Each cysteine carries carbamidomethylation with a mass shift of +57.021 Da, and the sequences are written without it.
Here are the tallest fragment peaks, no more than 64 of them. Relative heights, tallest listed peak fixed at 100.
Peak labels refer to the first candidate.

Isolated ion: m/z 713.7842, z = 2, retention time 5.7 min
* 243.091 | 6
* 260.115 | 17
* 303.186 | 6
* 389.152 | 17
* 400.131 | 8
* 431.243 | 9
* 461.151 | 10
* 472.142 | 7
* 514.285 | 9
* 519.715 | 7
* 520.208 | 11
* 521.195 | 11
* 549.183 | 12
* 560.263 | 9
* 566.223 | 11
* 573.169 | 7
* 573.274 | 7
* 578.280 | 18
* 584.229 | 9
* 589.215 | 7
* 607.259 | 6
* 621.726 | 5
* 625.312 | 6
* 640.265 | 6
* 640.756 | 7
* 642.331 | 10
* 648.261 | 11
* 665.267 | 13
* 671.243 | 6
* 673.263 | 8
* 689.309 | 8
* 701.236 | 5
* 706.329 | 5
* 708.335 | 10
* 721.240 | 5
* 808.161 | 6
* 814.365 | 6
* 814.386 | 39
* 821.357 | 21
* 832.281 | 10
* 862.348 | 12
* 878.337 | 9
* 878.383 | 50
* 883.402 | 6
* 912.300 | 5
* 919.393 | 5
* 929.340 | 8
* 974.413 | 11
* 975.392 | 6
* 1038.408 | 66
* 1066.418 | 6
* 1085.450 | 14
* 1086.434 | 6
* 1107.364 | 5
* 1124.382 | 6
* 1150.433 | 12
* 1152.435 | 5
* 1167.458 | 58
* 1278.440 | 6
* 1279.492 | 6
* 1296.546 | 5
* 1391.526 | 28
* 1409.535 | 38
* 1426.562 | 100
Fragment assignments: y3 431.243; y4 578.280; y5 706.329; y6 821.357; y7 878.383; y8 1038.408; y8²⁺ 519.715; y9 1167.458; y9²⁺ 584.229; y10²⁺ 648.261; b3 389.152; b4 549.183; b6 721.240; b9 1124.382; y4-H2O 560.263; y5-CH4SO 642.331; y5-NH3 689.309; y7-CH4SO 814.386; y8-CH4SO 974.413; y9-NH3 1150.433; b9-NH3 1107.364; p 1426.562; CGDQ internal 461.151
Assignment: MQECGDQM(ox)QQR 99%
Modified residues: oxidation on M8 | Error: +7.2 ppm | Bond coverage: 9 of 10 | Measured neutral mass: 1425.554 Da

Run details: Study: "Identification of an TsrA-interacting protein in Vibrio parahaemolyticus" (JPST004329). Sample details: organism: Vibrio parahaemolyticus; strain: RIMD2210633. Protein digestion was performed with trypsin.